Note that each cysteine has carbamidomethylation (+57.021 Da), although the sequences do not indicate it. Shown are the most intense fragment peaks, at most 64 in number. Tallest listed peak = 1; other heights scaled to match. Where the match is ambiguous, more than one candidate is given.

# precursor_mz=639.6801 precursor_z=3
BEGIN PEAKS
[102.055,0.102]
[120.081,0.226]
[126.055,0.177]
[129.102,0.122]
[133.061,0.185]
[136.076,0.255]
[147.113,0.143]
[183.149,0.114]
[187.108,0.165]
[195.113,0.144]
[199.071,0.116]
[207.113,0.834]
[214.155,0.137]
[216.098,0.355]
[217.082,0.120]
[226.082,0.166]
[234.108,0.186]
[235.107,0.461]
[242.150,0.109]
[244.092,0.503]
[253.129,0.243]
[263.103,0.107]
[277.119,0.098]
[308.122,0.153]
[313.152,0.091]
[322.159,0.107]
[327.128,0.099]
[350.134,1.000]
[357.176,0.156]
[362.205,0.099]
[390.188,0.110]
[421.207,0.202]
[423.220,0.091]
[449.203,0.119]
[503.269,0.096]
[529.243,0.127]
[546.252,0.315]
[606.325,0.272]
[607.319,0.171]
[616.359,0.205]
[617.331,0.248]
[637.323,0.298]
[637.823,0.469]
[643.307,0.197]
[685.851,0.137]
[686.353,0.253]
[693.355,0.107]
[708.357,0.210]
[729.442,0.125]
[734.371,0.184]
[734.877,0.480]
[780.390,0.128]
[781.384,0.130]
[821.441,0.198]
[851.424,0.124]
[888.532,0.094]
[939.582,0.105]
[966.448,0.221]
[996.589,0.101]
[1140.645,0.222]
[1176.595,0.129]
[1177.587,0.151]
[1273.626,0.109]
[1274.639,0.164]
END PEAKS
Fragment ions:
* 253.13 = y2
* 390.19 = y3
* 503.27 = y4
* 616.36 = y5
* 729.44 = y6
* 939.58 = y8
* 996.59 = y9
* 1140.65 = y11
* 244.09 = b2
* 357.18 = b3
* 226.08 = b2-H2O
* 216.10 = a2
* 308.12 = internal SGY
* 421.21 = internal ISGY
* 102.06 = immonium E
* 136.08 = immonium Y
Proposed peptide: NEISGYIGSGPLIILHPH [0.99]
Elemental formula: C88H137N23O25 | Monoisotopic mass: 1916.0156 Da | Precursor mass error: +1.5 ppm | Explained intensity: 24% | Bonds covered: 10 of 17 | Observed mass: 1916.018 Da | Specificity: one end was not made by the enzyme

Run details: Peptides were produced with trypsin as the protease. The technique used to fragment the peptides was HCD.